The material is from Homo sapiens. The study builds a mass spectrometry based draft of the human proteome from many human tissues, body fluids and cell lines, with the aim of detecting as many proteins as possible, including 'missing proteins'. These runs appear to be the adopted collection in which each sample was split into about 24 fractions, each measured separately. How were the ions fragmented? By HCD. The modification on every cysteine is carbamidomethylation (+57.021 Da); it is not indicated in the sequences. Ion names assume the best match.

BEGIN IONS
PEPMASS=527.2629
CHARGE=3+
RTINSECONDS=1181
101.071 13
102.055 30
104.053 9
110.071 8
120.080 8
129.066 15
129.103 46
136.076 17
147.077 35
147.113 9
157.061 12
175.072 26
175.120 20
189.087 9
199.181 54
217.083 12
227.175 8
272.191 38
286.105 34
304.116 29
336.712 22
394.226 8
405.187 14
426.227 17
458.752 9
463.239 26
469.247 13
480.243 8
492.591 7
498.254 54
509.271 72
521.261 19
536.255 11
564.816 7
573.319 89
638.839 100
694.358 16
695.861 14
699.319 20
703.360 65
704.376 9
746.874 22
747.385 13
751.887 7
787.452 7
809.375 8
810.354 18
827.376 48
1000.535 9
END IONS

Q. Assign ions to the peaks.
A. y10(2+) 638.839 | y9(2+) 573.319 | y8(2+) 509.271 | y11(2+) 703.360 | y12(3+) 498.254 | y4(2+) 272.191 | a2 147.077 | b3-18 286.105 | Imm-E 102.055 | b3 304.116 | b2 175.072 | y12(2+) 746.874 | y5(2+) 336.712 | y1 175.120 | prec-18(3+) 521.261 | y10(3+) 426.227 | y11-18(2+) 694.358 | b2-18 157.061 | internal SE 217.083 | y7(2+) 458.752 | Imm-M 104.053 | internal SE-28 189.087 | y6(2+) 394.226 | y6 787.452

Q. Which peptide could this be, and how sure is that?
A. {"SSEMKTEDELRVR": "firm"}